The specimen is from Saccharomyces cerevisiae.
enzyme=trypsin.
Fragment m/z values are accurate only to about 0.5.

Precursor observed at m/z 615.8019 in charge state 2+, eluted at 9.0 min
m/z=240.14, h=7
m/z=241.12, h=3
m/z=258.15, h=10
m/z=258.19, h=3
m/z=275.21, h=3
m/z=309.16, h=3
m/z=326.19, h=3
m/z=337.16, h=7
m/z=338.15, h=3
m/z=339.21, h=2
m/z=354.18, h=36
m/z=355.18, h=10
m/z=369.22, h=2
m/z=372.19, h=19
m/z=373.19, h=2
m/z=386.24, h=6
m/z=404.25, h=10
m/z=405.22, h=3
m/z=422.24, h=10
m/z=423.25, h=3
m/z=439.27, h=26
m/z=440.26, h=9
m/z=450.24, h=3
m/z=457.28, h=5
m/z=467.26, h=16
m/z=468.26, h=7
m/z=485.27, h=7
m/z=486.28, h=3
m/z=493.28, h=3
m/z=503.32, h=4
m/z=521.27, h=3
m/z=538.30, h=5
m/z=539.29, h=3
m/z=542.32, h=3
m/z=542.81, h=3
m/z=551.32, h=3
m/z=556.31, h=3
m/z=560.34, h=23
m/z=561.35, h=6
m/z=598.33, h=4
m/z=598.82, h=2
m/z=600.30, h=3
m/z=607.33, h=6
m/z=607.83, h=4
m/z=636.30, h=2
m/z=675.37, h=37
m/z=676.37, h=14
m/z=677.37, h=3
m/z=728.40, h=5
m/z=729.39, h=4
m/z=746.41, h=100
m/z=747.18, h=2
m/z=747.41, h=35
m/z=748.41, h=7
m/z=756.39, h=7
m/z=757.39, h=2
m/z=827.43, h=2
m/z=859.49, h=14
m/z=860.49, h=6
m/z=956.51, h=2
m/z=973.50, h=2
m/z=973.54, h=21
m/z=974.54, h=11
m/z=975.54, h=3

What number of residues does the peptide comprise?
11 amino acid residues.

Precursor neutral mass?
By the relation M = (m/z − 1.00728) × 2, M is 1229.589 Da.

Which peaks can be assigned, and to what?
m/z 240.14: b2-H2O
m/z 258.15: b2
m/z 275.21: y2
m/z 354.18: b3-H2O
m/z 372.19: b3
m/z 373.19: b3+i
m/z 386.24: y3-H2O
m/z 404.25: y3
m/z 405.22: y3+i
m/z 457.28: a4
m/z 467.26: b4-H2O
m/z 503.32: y4
m/z 538.30: b5-H2O
m/z 551.32: y10²⁺
m/z 556.31: b5
m/z 560.34: y5
m/z 561.35: y5+i
m/z 675.37: y6
m/z 676.37: y6+i
m/z 746.41: y7
m/z 827.43: b8
m/z 859.49: y8
m/z 860.49: y8+i
m/z 973.54: y9
m/z 974.54: y9+i

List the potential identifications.
EQNIADGVEQK
Assignment confidence: 99%

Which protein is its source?
Protein ZEO1 (ZEO1, Q08245), residues 59 to 69.

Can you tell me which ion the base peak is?
m/z 746.41 is y7: the last 7 residues (ADGVEQK), charge 1+.

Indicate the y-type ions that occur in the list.
y2, y3, y4, y5, y6, y7, y8, y9 and y10.

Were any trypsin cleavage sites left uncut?
No missed cleavages.